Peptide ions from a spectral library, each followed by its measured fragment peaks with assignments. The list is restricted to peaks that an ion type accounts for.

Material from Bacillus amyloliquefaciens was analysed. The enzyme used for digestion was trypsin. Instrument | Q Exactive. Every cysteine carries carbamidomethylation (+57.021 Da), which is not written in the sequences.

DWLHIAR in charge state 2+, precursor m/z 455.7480
110.071 64 imm. H
175.118 31 y1+
246.156 24 y2+
251.149 26 internal LH
274.118 79 a2+
302.112 25 b2+
359.242 22 y3+
496.298 100 y4+
609.381 65 y5+
Posterior probability: 99%

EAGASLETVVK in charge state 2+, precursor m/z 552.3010
101.071 18 internal AG-CO
102.055 20 a1+
129.066 5 internal AG
129.102 25 y1-H2O+
130.086 24 y1-NH3+
147.113 42 y1+
173.092 72 a2+
173.129 20 internal SL-CO
183.077 72 b2-H2O+
201.087 20 b2+
201.123 9 internal SL
216.098 8 internal GAS
240.097 16 b3-H2O+
246.181 42 y2+
311.135 17 b4-H2O+
312.157 5 internal SLE-H2O
326.174 5 internal LET-H2O
330.166 10 internal SLE
344.181 5 internal LET
345.250 5 y3+
398.166 18 b5-H2O+
446.297 27 y4+
557.332 9 y5-H2O+
575.341 59 y5+
688.428 39 y6+
775.457 100 y7+
846.492 6 y8+
903.518 37 y9+
974.552 5 y10+
Posterior probability: 99%

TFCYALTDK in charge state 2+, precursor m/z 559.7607
120.081 33 imm. F
129.102 29 y1-H2O+
133.043 26 imm. C(cam)
136.077 6 imm. Y
147.112 39 y1+
221.129 100 a2+
262.138 11 y2+
363.189 10 y3+
395.138 13 internal CYA
476.272 11 y4+
547.310 11 y5+
710.372 14 y6+
870.398 29 y7+
Posterior probability: 99%